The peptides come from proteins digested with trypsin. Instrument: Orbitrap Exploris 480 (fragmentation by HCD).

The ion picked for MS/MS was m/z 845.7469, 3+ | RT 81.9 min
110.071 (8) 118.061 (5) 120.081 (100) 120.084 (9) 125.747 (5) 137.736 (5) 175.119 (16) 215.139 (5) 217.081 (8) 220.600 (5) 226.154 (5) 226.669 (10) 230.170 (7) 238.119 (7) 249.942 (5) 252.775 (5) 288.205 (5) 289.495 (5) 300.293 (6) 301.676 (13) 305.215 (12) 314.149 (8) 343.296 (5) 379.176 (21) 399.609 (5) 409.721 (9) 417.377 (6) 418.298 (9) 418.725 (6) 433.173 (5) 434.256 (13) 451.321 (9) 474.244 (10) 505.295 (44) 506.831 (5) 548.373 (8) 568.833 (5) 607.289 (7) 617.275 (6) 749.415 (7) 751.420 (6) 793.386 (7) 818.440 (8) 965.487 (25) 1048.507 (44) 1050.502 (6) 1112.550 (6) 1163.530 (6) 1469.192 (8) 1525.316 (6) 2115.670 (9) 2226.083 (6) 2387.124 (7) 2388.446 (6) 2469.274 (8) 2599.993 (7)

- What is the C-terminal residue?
  R, arginine.

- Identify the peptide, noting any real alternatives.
  * (+304.21)-EAPFSEFFLDPGTSVLDTCR (confidence 99%)

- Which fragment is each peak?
  y1 175.12, y3 379.18, y5 607.29, y7 793.39, y10 1048.51, y11 1163.53, b1 434.26, b2 505.30, b4 749.42, b6 965.49, b7 1112.55, b5-H2O 818.44, int SE 217.08, int LDTC 433.17, imm. F 120.08, cleaved tag 305.22

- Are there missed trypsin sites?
  Zero missed sites.

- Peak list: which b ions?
  b1, b2, b4, b6 and b7.